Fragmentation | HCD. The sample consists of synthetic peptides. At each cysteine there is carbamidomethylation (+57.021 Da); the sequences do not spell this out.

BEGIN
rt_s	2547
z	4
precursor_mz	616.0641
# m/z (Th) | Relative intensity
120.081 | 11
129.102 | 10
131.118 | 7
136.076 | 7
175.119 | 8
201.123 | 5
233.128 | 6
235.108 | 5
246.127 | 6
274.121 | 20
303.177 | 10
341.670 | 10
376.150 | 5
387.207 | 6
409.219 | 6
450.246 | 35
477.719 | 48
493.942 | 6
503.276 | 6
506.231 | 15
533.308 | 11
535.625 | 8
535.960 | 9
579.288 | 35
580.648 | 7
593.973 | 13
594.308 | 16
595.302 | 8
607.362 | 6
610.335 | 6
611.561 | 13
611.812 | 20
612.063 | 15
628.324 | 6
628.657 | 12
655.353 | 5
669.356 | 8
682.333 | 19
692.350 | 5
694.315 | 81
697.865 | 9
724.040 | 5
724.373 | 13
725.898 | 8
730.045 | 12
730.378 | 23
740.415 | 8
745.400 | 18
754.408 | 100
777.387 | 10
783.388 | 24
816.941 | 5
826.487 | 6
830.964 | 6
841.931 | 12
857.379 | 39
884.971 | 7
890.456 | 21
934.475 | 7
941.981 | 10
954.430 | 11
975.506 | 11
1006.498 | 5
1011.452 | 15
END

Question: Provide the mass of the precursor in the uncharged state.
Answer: 2460.227 Da. Working: subtract the proton mass 1.00728 from the m/z, then multiply by 4.

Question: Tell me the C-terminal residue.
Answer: Arginine, written R.

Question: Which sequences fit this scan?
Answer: LCLAHSPPVKSFLGPYDEFQR, 99%

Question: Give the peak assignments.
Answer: F immonium at 120.081; Y immonium at 136.076; y1 at 175.119; internal SF at 235.108; a2 at 246.127; b2 at 274.121; y2 at 303.177; b6 2+ at 341.670; internal PYD at 376.150; b3 at 387.207; internal LAHS at 409.219; y3 at 450.246; y7 2+ at 477.719; b14 3+ at 503.276; y8 2+ at 506.231; b15 3+ at 535.625; b15 3+ isotope at 535.960; y4 at 579.288; y15 3+ at 593.973; y15 3+ isotope at 594.308; b5 at 595.302; prec-H2O 4+ at 611.561; prec-NH3 4+ at 611.812; prec-NH3 4+ isotope at 612.063; b17 3+ at 628.324; b17 3+ isotope at 628.657; b12 2+ at 669.356; b6 at 682.333; y18 3+ at 692.350; y5 at 694.315; b13 2+ at 725.898; y19 3+ at 730.045; y19 3+ isotope at 730.378; b14-H2O 2+ at 745.400; b14 2+ at 754.408; y20 3+ at 783.388; y14 2+ at 841.931; y6 at 857.379; y15 2+ at 890.456; b17 2+ at 941.981; y7 at 954.430; b9 at 975.506; b18 2+ at 1006.498; y8 at 1011.452